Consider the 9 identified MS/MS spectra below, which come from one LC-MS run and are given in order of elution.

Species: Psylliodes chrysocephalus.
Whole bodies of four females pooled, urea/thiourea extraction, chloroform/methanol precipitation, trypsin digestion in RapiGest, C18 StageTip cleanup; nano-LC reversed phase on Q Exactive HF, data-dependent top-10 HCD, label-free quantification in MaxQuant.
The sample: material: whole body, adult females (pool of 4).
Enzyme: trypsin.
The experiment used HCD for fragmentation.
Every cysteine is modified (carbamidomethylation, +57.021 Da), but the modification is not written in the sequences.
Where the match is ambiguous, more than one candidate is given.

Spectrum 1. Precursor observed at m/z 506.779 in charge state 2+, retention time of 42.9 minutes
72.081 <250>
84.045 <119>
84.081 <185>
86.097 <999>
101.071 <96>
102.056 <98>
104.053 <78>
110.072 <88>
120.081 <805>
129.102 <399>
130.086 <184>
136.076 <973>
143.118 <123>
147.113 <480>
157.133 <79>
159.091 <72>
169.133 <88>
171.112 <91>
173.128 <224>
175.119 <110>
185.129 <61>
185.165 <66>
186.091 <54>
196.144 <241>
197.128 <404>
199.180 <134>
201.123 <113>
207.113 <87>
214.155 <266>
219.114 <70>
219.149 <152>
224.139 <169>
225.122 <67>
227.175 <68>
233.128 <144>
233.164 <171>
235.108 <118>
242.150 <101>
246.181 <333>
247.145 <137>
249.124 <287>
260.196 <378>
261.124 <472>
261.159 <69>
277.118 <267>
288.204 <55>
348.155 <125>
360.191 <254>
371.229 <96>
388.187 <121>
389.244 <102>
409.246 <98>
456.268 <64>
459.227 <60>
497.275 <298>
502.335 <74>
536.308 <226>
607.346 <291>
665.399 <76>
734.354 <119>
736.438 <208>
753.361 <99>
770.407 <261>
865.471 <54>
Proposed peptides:
1. QLYAFELK with an M+1 precursor, 99%
Theoretical neutral mass: 1010.5437 Da; Organism: Psylliodes chrysocephalus; Order not shown by the fragments: Q1-L2
Assignments: 86.097 immonium L/I | 136.076 immonium Y | 120.081 immonium F | 147.113 y1 | 129.102 y1-H2O | 260.196 y2 | 497.275 parent-H2O 2+ | 607.346 y5 | 249.124 internal FE-CO | 277.118 internal FE | 214.155 a2 | 770.407 y6 | 536.308 y4 | 84.081 immonium K-NH3 | 130.086 y1-NH3 | 224.139 b2-H2O | 348.155 internal AFE | 388.187 b3-NH3 | 734.354 b6-H2O | 84.045 immonium E-H2O | 235.108 internal YA | 389.244 y3 | 242.150 b2 | 102.056 immonium E | 101.071 a1 | 371.229 y3-H2O | 207.113 internal YA-CO | 219.114 internal AF | 225.122 b2-NH3 | 459.227 b4-NH3

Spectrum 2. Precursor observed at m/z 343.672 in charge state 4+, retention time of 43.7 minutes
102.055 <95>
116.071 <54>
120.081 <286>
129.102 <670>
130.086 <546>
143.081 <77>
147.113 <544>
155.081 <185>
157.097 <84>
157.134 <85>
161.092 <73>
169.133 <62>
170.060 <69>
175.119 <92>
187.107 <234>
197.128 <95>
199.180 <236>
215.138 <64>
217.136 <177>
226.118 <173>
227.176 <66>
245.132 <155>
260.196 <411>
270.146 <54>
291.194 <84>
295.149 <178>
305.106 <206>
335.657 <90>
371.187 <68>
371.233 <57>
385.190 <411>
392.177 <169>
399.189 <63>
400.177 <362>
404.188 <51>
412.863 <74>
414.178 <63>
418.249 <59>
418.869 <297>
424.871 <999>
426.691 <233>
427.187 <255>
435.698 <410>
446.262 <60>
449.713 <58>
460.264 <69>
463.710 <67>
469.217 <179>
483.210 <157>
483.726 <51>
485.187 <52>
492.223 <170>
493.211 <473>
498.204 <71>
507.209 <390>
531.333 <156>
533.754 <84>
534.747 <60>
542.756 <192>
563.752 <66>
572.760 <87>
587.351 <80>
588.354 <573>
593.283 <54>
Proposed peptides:
1. VSTTLSGLEGELK and a calcium ion in place of two protons (+37.947 Da), position not fixed by the fragments, 90%
Organism: Psylliodes chrysocephalus
Assignments: 129.102 y1-H2O | 130.086 y1-NH3 | 147.113 y1 | 260.196 y2 | 435.698 y8 2+ | 427.187 y8-NH3 2+ | 187.107 b2 | 426.691 y8-H2O 2+ | 542.756 y10 2+ | 392.177 y7 2+ | 102.055 immonium E | 533.754 y10-H2O 2+ | 371.187 b4-H2O | 446.262 y4 | 371.233 y3-H2O | 593.283 y11 2+ | 270.146 b3-H2O | 483.726 y9-NH3 2+

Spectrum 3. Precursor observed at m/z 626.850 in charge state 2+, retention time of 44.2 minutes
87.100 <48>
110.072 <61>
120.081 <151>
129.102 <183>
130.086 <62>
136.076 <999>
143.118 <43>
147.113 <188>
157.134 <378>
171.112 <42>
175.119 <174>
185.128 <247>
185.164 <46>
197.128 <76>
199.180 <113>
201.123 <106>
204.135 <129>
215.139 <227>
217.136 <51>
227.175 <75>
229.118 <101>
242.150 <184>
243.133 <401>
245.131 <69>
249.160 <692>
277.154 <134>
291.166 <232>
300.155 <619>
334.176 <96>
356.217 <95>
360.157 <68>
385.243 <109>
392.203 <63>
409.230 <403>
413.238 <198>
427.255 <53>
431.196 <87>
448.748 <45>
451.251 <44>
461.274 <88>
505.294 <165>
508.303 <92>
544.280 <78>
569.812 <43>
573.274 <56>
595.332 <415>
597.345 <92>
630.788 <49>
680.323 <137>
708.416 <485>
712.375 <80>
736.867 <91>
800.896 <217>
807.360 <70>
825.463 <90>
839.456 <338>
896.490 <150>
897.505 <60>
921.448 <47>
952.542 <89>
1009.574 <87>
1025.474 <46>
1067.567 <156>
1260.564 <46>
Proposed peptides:
1. ALDLMLSVPHR with an M+1 precursor, 99%
Theoretical neutral mass: 1250.6805 Da; Organism: Psylliodes chrysocephalus; Order not shown by the fragments: A1-L2, P9-H10
Assignments: 300.155 b3 | 708.416 y6 | 595.332 y5 | 409.230 y3 | 157.134 a2 | 839.456 y7 | 185.128 b2 | 413.238 b4 | 175.119 y1 | 1067.567 y9 | 385.243 a4 | 508.303 y4 | 952.542 y8 | 544.280 b5 | 360.157 internal DLM | 392.203 y3-NH3 | 110.072 immonium H

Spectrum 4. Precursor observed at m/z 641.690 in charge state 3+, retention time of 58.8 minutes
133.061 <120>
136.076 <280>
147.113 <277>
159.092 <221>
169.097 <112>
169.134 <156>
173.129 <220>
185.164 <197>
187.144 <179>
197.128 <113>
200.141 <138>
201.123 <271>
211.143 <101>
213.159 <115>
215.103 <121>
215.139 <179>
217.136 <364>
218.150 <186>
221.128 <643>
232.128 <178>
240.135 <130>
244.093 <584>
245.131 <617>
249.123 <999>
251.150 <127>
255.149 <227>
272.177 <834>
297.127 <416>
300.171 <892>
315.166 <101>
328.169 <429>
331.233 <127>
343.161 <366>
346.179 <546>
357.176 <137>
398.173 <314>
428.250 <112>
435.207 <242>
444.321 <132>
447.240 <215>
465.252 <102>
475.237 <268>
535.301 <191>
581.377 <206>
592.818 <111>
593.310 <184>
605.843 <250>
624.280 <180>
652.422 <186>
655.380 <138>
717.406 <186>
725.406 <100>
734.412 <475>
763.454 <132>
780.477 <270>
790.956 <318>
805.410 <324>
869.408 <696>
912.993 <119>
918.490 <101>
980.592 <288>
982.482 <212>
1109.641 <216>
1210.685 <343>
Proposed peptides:
1. VN[Deamidated]QIGTVTESIQAHLLAK, 98%
Theoretical neutral mass: 1922.0473 Da; Organism: Psylliodes chrysocephalus; Order not shown by the fragments: V1-N2, G5-T6, S10-I11
Assignments: 734.412 y14 2+ | 343.161 b3 | 1210.685 y11 | 790.956 y15 2+ | 980.592 y9 | 147.113 y1 | 201.123 y2-NH3 | 780.477 y7 | 605.843 y11 2+ | 1109.641 y10 | 581.377 y5 | 652.422 y6 | 218.150 y2 | 200.141 y2-H2O | 655.380 y12 2+ | 357.176 internal N[Deamidated]QI | 763.454 y7-NH3 | 444.321 y4 | 331.233 y3 | 215.103 b2 | 315.166 a3 | 725.406 y14-H2O 2+

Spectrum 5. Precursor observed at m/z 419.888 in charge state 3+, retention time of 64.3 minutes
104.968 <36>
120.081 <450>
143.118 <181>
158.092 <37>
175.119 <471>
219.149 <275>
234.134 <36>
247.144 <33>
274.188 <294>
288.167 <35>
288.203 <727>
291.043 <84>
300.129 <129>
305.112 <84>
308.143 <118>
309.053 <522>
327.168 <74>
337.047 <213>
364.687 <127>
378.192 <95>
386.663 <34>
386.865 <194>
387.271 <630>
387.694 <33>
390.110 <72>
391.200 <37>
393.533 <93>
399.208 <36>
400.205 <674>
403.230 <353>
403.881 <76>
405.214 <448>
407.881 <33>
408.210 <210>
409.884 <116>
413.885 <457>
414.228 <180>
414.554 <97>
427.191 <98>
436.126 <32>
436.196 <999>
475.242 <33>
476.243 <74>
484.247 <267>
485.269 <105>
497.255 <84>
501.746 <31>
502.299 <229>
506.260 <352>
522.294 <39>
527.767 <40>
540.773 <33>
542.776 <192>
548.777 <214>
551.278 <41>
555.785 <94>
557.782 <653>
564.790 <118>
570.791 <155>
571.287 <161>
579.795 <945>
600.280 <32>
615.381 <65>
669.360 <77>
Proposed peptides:
1. VFGISTLDIVR with a calcium ion in place of two protons (+37.947 Da) (unlocalised), 90%
Organism: Psylliodes chrysocephalus
Assignments: 579.795 y10 2+ | 387.271 y3 | 175.119 y1 | 413.885 parent-H2O 3+ | 120.081 immonium F | 405.214 internal FGIS | 506.260 y9 2+ | 274.188 y2 | 219.149 a2 | 386.865 y10 3+ | 571.287 y10-NH3 2+ | 570.791 y10-H2O 2+ | 497.255 y9-H2O 2+ | 327.168 y5 2+ | 158.092 y1-NH3 | 247.144 b2

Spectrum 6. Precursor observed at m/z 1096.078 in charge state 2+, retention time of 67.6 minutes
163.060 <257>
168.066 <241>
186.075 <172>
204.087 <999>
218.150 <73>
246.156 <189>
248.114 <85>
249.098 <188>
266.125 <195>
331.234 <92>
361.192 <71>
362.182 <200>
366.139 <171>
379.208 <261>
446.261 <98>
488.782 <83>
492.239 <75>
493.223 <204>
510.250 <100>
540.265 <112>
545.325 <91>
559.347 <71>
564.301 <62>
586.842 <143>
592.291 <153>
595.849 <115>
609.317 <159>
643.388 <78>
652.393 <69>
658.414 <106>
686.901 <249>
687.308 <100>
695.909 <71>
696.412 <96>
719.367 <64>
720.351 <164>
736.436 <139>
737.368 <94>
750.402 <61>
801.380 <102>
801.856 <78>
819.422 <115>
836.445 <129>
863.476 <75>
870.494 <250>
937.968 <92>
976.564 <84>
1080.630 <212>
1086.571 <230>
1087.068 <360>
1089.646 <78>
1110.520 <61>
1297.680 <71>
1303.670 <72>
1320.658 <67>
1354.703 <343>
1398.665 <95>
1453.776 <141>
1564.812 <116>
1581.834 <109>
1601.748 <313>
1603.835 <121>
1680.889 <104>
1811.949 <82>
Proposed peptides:
1. QHLMVQVGGCPLPDVLDLAK with an M+1 precursor, 99%
Theoretical neutral mass: 2189.1337 Da; Organism: Psylliodes chrysocephalus; Order not shown by the fragments: Q1-H2, G9-C10, P11-L12, P13-D14, A19-K20
Assignments: 1087.068 parent-NH3 2+ | 1354.703 y13 | 379.208 b3 | 870.494 y8 | 1086.571 parent-H2O 2+ | 1080.630 y10 | 493.223 b4-NH3 | 362.182 b3-NH3 | 266.125 b2 | 249.098 b2-NH3 | 720.351 b6-NH3 | 609.317 b5 | 592.291 b5-NH3 | 1453.776 y14 | 836.445 b7 | 1564.812 y15-NH3 | 819.422 b7-NH3 | 540.265 internal PDVLD | 1581.834 y15 | 658.414 y6 | 1680.889 y16 | 510.250 b4 | 446.261 y4 | 331.234 y3 | 248.114 b2-H2O | 1811.949 y17 | 492.239 b4-H2O | 218.150 y2 | 559.347 y5 | 1297.680 y12 | 1320.658 b12 | 719.367 b6-H2O | 1110.520 b10

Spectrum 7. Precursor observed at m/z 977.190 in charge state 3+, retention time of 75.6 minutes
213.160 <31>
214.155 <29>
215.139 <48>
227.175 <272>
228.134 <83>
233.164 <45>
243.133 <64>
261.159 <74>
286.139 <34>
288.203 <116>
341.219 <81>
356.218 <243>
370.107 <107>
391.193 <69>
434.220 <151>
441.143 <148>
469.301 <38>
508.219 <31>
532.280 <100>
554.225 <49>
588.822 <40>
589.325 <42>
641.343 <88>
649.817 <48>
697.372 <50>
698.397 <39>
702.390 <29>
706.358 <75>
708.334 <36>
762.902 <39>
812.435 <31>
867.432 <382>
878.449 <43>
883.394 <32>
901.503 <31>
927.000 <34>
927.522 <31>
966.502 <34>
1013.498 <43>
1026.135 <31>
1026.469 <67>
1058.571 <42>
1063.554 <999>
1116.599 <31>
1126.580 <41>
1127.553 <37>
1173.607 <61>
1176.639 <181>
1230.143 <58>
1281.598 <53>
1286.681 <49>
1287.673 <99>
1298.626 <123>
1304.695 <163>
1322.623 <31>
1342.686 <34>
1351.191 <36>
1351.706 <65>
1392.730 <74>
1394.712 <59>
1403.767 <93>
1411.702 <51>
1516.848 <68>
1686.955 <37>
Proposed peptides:
1. IIELNNDSNIDGILVQLPVPEHISER with an M+2 precursor, 99%
Theoretical neutral mass: 2926.5400 Da; Organism: Psylliodes chrysocephalus; Order not shown by the fragments: N5-D7, S8-N9, P20-E21, H22-I23, S24-R26
Assignments: 1063.554 y9 | 867.432 y7 | 227.175 b2 | 356.218 b3 | 1176.639 y10 | 1304.695 y11 | 434.220 y7 2+ | 1298.626 b12 | 532.280 y9 2+ | 1287.673 y11-NH3 | 1403.767 y12 | 641.343 y5 | 228.134 internal LN | 341.219 internal LVQ | 391.193 y3 | 1516.848 y13 | 243.133 internal IE | 1230.143 y22 2+ | 1281.598 b12-NH3 | 1411.702 b13 | 1286.681 y23 2+ | 215.139 internal IE-CO | 1013.498 b9 | 1058.571 y19 2+ | 589.325 y10 2+ isotope | 1126.580 b10 | 588.822 y10 2+ | 469.301 b4 | 1686.955 y15 | 1351.191 y24 2+ | 286.139 internal IDG | 1342.686 y24-NH3 2+ | 966.502 y8 | 213.160 internal LV | 901.503 y16 2+ | 702.390 y12 2+

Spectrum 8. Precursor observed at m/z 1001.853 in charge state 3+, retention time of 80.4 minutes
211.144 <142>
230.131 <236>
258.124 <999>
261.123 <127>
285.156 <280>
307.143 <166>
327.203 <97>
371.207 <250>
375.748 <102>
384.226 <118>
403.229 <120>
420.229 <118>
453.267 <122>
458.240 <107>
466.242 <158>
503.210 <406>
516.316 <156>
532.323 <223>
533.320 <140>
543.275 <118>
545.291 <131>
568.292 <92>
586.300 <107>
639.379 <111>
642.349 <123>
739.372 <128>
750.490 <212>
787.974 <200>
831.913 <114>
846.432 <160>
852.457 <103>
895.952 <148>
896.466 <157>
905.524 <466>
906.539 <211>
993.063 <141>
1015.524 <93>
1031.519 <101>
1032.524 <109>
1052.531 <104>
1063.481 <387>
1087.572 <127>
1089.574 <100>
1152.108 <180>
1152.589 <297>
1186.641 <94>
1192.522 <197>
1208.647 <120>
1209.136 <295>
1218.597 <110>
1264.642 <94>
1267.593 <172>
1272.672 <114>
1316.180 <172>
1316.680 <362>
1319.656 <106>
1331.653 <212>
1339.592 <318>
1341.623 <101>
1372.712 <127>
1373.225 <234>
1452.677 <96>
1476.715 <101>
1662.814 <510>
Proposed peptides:
1. AWLSQIEAQLAKPLIFEGCSQDIIDR with an M+2 precursor, 98%
Theoretical neutral mass: 3000.5379 Da; Organism: Psylliodes chrysocephalus; Order not shown by the fragments: A1-W2, A8-A11, P13-L14, G18-C19, S20-D22, I24-R26
Assignments: 258.124 b2 | 1662.814 y14 | 905.524 b16 2+ | 1063.481 y9 | 1316.680 y23 2+ isotope | 1339.592 y11 | 371.207 b3 | 230.131 a2 | 1373.225 y24 2+ isotope | 1192.522 y10 | 1152.108 y20 2+ | 1316.180 y23 2+ | 846.432 y7 | 516.316 y4 | 895.952 y15 2+ | 211.144 internal PL | 1087.572 y19 2+ | 1372.712 y24 2+ | 403.229 y3 | 1208.647 y21 2+ | 384.226 internal AQLA | 1272.672 y22 2+ | 831.913 y14 2+ | 586.300 b5 | 458.240 b4 | 1452.677 y12 | 568.292 b5-H2O

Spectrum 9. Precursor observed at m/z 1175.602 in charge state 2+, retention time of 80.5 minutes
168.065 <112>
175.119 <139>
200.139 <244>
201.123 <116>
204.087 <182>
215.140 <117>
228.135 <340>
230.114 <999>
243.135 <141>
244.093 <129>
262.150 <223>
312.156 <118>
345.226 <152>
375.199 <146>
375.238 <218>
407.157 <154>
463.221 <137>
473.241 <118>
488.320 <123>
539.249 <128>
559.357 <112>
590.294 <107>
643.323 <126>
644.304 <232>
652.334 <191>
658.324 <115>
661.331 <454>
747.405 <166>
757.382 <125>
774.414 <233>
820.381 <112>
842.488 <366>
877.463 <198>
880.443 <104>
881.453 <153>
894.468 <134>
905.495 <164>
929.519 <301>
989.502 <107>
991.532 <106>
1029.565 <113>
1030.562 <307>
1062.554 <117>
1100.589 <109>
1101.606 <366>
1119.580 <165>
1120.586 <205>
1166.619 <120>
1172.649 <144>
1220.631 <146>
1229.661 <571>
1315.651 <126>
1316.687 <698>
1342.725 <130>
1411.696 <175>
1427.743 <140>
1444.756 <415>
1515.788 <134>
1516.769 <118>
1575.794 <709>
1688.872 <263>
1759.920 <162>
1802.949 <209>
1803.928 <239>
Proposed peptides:
1. NLFSQAIMQSGAATSPWAIISR with an M+1 precursor, 99%
Theoretical neutral mass: 2348.1947 Da; Organism: Psylliodes chrysocephalus; Order not shown by the fragments: N1-L2, S4-Q5, P16-W17
Assignments: 1575.794 y15 | 1316.687 y13 | 1229.661 y12 | 661.331 b6 | 1444.756 y14 | 1101.606 y10 | 842.488 y7 | 228.135 b2 | 1030.562 y9 | 929.519 y8 | 1688.872 y16 | 200.139 a2 | 774.414 b7 | 644.304 b6-NH3 | 262.150 y2 | 375.238 y3 | 1759.920 y17 | 375.199 b3 | 1172.649 y11 | 1427.743 y14-NH3 | 175.119 y1 | 643.323 b6-H2O | 757.382 b7-NH3 | 488.320 y4 | 201.123 internal IS | 559.357 y5 | 590.294 b5